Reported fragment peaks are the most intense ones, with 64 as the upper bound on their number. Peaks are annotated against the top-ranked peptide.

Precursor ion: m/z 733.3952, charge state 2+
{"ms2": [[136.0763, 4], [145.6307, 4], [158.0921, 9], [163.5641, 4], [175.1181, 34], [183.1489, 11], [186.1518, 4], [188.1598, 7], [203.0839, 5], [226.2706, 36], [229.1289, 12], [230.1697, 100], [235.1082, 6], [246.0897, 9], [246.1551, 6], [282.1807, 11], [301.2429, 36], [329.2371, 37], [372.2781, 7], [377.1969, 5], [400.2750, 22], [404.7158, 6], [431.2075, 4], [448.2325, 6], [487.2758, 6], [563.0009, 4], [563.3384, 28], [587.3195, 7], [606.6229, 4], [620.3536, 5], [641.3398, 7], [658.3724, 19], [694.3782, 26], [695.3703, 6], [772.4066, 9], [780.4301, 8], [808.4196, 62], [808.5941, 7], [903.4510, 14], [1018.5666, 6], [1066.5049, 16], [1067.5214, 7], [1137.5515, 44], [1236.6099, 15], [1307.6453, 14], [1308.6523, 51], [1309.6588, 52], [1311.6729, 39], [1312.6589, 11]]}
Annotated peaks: 175.1181 (y(1)+ +R); 246.1551 (y(2)+ +A); 377.1969 (y(3)+ +M); 448.2325 (y(4)+ +A); 658.3724 (y(6)+ +PI); 772.4066 (y(7)+ +N); 903.4510 (y(8)+ +M); 1066.5049 (y(9)+ +Y); 1137.5515 (y(10)+ +A); 329.2371 (b(1)+ +(tmt)-V); 400.2750 (b(2)+ +A); 563.3384 (b(3)+ +Y); 694.3782 (b(4)+ +M); 808.4196 (b(5)+ +N); 158.0921 (y(1)-NH3+); 229.1289 (y(2)-NH3+); 431.2075 (y(4)-NH3+); 641.3398 (y(6)-NH3+); 301.2429 (a(1)+); 372.2781 (a(2)+); 780.4301 (a(5)+); 203.0839 (int(AM)); 235.1082 (int(AY)); 246.0897 (int(MN)); 282.1807 (int(PIA)); 136.0763 (imm(Y)); 230.1697 (tag ion)
Possible identities:
- (tmt)-VAYMNPIAMAR	almost certain, 99%
Mods: a TMT 6/10/11-plex tag on the N-terminus
Chemical formula: C62[13C]4H109N16[15N]O16S2
Calculated mass: 1464.7784 Da
Intensity explained: 64%
Bond coverage: 9 of 10
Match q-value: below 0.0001
Precursor neutral mass: 1464.776 Da
Residues whose order the peaks leave open: P6-I7

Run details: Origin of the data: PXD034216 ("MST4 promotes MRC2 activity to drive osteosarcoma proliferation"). In terms of species, the sample is from Homo sapiens. Conditions of this sample: strain: SaOS-2; material: osteosarcoma cells; tmt mix: MST4 overexpression and empty vector control, three replicates each. The protease here was trypsin. Note that the data were acquired on Orbitrap Fusion with HCD fragmentation.